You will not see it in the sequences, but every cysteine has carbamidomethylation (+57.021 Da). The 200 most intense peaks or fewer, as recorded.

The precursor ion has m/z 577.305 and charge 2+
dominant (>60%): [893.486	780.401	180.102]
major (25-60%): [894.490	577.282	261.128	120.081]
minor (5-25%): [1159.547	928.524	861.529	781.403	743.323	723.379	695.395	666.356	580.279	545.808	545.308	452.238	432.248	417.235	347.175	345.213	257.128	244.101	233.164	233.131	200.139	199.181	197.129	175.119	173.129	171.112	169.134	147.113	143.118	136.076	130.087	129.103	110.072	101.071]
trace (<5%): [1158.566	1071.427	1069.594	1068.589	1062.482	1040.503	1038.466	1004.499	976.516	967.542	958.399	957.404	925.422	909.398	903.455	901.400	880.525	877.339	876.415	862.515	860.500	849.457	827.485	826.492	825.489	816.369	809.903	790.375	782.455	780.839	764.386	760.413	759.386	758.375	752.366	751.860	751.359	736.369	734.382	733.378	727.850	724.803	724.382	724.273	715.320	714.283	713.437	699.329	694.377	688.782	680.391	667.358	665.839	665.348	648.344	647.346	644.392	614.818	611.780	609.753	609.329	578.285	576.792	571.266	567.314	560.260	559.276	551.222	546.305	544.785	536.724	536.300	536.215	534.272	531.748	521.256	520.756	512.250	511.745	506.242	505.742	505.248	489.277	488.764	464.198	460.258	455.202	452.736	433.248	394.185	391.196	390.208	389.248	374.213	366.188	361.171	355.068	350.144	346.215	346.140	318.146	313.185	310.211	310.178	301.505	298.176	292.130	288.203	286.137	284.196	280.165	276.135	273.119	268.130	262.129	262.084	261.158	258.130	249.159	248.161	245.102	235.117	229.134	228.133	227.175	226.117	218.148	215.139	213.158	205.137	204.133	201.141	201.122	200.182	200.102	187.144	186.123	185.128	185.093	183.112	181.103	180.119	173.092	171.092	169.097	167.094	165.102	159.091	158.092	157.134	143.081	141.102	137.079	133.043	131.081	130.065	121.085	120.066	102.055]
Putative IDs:
1. LM(+15.99)LGGGGYTIR, 99%
Formula: C50H84N14O15S
Calculated mass: 1152.5961 Da
Bond coverage: 9 of 10
Neutral mass: 1152.595 Da
Cleavage: one end was not made by the enzyme
Order taken from the database: G7-Y8
Peak labels: imm. Y = 136.076 | imm. Y M+1 = 137.079 | y1-NH3 = 158.092 | y1 = 175.119 | b2-CH4SO = 197.129 | internal LGG = 228.133 | a2 = 233.131 | b2 = 261.128 | b2 M+1 = 262.129 | y2 = 288.203 | b3-CH4SO = 310.211 | b3 = 374.213 | y3 = 389.248 | y10-CH4SO 2+ = 488.764 | y10 2+ = 520.756 | y10 2+ M+1 = 521.256 | parent-CH4SO 2+ = 545.308 | parent-CH4SO 2+ M+1 = 545.808 | parent-CH4SO 2+ M+2 = 546.305 | y5 = 609.329 | y6 = 666.356 | y6 M+1 = 667.358 | y7 = 723.379 | y7 M+1 = 724.382 | y8 = 780.401 | y8 M+1 = 781.403 | y9 = 893.486 | y9 M+1 = 894.490 | y10-CH4SO = 976.516 | y10 = 1040.503

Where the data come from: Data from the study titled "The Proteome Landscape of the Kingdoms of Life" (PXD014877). Experimental condition: organism: Gallus gallus; fraction: high-pH fraction 7. Digestion protease: trypsin. Note that the data were acquired on Q Exactive with HCD fragmentation.